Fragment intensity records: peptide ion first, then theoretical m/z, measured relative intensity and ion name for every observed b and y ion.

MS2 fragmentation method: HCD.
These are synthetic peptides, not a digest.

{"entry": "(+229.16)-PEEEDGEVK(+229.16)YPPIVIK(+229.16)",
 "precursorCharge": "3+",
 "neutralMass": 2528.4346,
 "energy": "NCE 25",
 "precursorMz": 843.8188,
 "ms2": [[1114.510,4,"b8"],[1058.681,9,"y7"],[1037.595,7,"y14²⁺"],[1021.048,8,"b14²⁺"],[1015.442,7,"b7"],[973.074,4,"y13²⁺"],[971.514,6,"b13²⁺"],[908.553,5,"y12²⁺"],[895.618,53,"y6"],[866.446,12,"b11²⁺"],[851.039,40,"y11²⁺"],[829.378,24,"b5"],[817.919,100,"b10²⁺"],[798.565,10,"y5"],[758.007,11,"y9²⁺"],[736.388,27,"b9²⁺"],[714.351,2,"b4"],[708.473,6,"y8²⁺"],[585.308,3,"b3"],[529.844,2,"y7²⁺"],[489.360,6,"y2"],[456.266,4,"b2"],[448.313,27,"y6²⁺"],[376.276,9,"y1"]]}

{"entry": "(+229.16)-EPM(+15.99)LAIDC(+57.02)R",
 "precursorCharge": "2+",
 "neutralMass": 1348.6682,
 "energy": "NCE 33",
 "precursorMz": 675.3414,
 "ms2": [[1015.533,11,"b7"],[991.470,5,"y8"],[900.506,2,"b6"],[787.422,3,"b5"],[747.382,2,"y6"],[716.385,2,"b4"],[603.301,2,"b3"],[496.239,2,"y8²⁺"],[456.266,1,"b2"],[450.177,2,"y3"],[359.213,41,"b1"],[335.150,100,"y2"],[175.119,5,"y1"]]}

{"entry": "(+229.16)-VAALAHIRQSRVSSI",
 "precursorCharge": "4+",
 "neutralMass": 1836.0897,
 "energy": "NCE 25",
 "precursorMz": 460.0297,
 "ms2": [[719.418,5,"y13²⁺"],[683.899,19,"y12²⁺"],[655.434,20,"b5"],[627.357,100,"y11²⁺"],[591.839,98,"y10²⁺"],[584.397,41,"b4"],[569.339,63,"b14³⁺"],[540.328,4,"b13³⁺"],[523.309,34,"y9²⁺"],[471.313,90,"b3"],[466.767,6,"y8²⁺"],[456.269,29,"y12³⁺"],[418.574,31,"y11³⁺"],[405.234,4,"y4"],[400.276,19,"b2"],[397.250,5,"b9³⁺"],[396.750,11,"b6²⁺"],[394.895,35,"y10³⁺"],[354.564,5,"b8³⁺"],[329.239,5,"b1"],[132.102,10,"y1"],[110.071,9,"imm. H"]]}

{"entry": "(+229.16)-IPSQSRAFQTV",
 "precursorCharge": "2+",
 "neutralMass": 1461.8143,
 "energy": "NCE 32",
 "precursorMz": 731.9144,
 "ms2": [[1120.575,78,"y10"],[1023.522,2,"y9"],[808.431,1,"y7"],[742.430,1,"b5"],[673.375,12,"b10²⁺"],[655.398,3,"b4"],[622.851,7,"b9²⁺"],[560.791,4,"y10²⁺"],[558.822,2,"b8²⁺"],[485.288,2,"b7²⁺"],[449.769,4,"b6²⁺"],[347.193,1,"y3"],[343.254,100,"b1"],[219.134,3,"y2"],[118.086,1,"y1"]]}

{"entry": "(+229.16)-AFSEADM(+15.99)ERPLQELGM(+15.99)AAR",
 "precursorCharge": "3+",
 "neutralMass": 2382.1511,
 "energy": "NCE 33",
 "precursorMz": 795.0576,
 "ms2": [[1101.572,14,"y10"],[960.472,14,"b15²⁺"],[875.419,29,"b13²⁺"],[850.414,100,"b6"],[767.379,43,"y13²⁺"],[735.387,100,"b5"],[664.350,29,"b4"],[641.800,29,"b9²⁺"],[634.334,14,"y6"],[448.276,14,"b2"],[301.207,29,"b1"],[175.119,43,"y1"]]}

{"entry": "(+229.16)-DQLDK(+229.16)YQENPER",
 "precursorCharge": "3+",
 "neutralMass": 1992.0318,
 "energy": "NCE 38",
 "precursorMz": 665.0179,
 "ms2": [[935.422,8,"y7"],[909.967,25,"b11²⁺"],[824.928,17,"y11²⁺"],[796.920,42,"b9²⁺"],[772.358,4,"y6"],[760.899,8,"y10²⁺"],[739.898,29,"b8²⁺"],[704.357,8,"y9²⁺"],[701.367,42,"b4"],[675.377,21,"b7²⁺"],[646.843,62,"y8²⁺"],[644.300,8,"y5"],[611.348,17,"b6²⁺"],[586.340,8,"b3"],[529.816,21,"b5²⁺"],[515.257,25,"y4"],[473.256,17,"b2"],[401.214,17,"y3"],[345.197,33,"b1"],[175.119,100,"y1"]]}